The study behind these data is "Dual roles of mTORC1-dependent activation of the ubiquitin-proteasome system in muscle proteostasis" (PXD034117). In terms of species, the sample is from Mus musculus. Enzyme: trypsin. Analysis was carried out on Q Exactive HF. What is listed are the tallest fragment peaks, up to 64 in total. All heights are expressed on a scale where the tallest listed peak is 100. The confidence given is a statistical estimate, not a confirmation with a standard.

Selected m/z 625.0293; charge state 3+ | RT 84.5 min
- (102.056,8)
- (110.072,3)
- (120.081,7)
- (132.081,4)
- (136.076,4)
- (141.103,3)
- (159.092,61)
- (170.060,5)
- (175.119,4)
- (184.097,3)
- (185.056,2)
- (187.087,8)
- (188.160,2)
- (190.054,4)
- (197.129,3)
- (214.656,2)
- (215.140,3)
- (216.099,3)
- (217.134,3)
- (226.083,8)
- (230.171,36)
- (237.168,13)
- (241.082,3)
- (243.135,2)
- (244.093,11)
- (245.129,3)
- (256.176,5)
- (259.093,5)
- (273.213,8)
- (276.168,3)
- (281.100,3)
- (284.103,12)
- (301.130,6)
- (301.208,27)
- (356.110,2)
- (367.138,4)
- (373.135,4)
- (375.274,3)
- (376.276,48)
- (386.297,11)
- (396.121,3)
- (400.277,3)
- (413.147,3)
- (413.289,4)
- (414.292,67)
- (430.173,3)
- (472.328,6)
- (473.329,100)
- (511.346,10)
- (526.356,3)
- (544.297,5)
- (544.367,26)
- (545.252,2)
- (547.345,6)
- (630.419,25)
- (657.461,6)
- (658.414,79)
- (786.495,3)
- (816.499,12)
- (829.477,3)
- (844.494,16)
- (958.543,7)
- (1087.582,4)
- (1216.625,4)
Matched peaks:
- y1 +K[TMT6plex], 376.276
- y2 +P, 473.329
- y2^2+, 237.168
- y3 +A, 544.367
- y5 +EI, 786.495
- b1 +[TMT6plex]-A, 301.208
- b2 +L, 414.292
- b3 +P, 511.346
- b4 +F, 658.414
- b5 +W, 844.494
- b6 +N, 958.543
- b7 +E, 1087.582
- b8 +E, 1216.625
- y3-H2O, 526.356
- a1, 273.213
- a2, 386.297
- a4, 630.419
- a5, 816.499
- int EI-CO, 215.140
- int NE-CO, 216.099
- int PF-CO, 217.134
- int NE-H2O, 226.083
- int EE-H2O, 241.082
- int EI, 243.135
- int NE, 244.093
- int PF, 245.129
- int EE, 259.093
- int WN, 301.130
- int NEE, 373.135
- int WNE, 430.173
- int LPFW, 544.297
- int PFWN, 545.252
- Imm-E, 102.056
- Imm-F, 120.081
- Imm-W, 159.092
- intact tag, 230.171
Sequence: [TMT6plex]-ALPFWNEEIAPK[TMT6plex], probability 0.99
Modifications: a TMT 6/10/11-plex tag on the N-terminus and a TMT 6/10/11-plex tag on K12
Formula: C84[13C]8H139N17[15N]2O22
Precursor mass error: +5.8 ppm
Share of listed intensity explained: 85%
Bond coverage: 11 of 11
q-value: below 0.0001
Protein: Phosphoglycerate mutase 2 (Pgam2, O70250)
Residues: 163-174
Species: Mus musculus
Order not fixed by the main ion series: none